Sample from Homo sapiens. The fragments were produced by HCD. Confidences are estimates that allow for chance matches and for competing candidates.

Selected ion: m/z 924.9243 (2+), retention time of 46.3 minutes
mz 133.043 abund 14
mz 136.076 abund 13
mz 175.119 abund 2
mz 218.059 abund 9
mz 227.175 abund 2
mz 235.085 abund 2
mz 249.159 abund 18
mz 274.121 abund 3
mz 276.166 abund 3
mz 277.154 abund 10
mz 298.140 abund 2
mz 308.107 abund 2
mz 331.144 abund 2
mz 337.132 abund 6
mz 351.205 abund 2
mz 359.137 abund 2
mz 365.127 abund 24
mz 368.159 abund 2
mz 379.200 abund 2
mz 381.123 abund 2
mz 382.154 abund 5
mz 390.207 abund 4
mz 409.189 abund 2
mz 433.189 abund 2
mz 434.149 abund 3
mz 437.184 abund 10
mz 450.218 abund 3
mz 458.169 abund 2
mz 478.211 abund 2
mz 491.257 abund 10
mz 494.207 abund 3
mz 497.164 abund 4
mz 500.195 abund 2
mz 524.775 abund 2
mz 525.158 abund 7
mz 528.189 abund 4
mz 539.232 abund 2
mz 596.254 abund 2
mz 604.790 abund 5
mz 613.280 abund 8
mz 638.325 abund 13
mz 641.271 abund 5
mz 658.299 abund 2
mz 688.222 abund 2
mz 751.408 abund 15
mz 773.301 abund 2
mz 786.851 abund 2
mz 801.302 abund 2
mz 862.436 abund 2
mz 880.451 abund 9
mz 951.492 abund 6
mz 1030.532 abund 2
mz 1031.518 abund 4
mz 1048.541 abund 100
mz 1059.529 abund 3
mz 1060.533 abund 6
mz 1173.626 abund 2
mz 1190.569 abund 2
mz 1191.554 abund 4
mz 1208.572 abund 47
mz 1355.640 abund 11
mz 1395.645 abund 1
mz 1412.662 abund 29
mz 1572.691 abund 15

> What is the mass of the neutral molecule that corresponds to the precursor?
Take the m/z, subtract 1.00728, multiply what remains by 2, and you get 1847.834 Da.

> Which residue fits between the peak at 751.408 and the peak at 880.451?
The interval measures 129.043 and matches glutamate (E), residue mass 129.043.

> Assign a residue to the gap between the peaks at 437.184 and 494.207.
The distance between the peaks is 57.023, which fits the residue mass of glycine (G), 57.021.

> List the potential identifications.
YLC(+57.02)GFC(+57.02)PAELFTNTR - almost certain

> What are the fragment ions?
- C(cam) immonium, 133.043
- Y immonium, 136.076
- y1, 175.119
- int(C(+57.02)G), 218.059
- a2, 249.159
- int(LC(+57.02)), 274.121
- y2, 276.166
- b2, 277.154
- int(PAE), 298.140
- int(FC(+57.02)), 308.107
- int(LC(+57.02)G), 331.144
- int(C(+57.02)GF), 365.127
- y3, 390.207
- a3, 409.189
- b3, 437.184
- int(C(+57.02)PAE), 458.169
- int(LC(+57.02)GF), 478.211
- y4, 491.257
- b4, 494.207
- y9²⁺, 524.775
- int(C(+57.02)GFC(+57.02)), 525.158
- y10²⁺, 604.790
- a5, 613.280
- y5, 638.325
- b5, 641.271
- y6, 751.408
- y13²⁺, 786.851
- b6, 801.302
- y7-H2O, 862.436
- y7, 880.451
- y8, 951.492
- y9-H2O, 1030.532
- y9-NH3, 1031.518
- y9, 1048.541
- y10-H2O, 1190.569
- y10-NH3, 1191.554
- y10, 1208.572
- y11, 1355.640
- y12-NH3, 1395.645
- y12, 1412.662
- y13, 1572.691

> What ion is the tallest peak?
Peak m/z 1048.541 -> y9: the last 9 residues (PAELFTNTR), charge 1+.

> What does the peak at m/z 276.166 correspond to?
The peak at m/z 276.166 is y2: the last 2 residues (TR), charge 1+.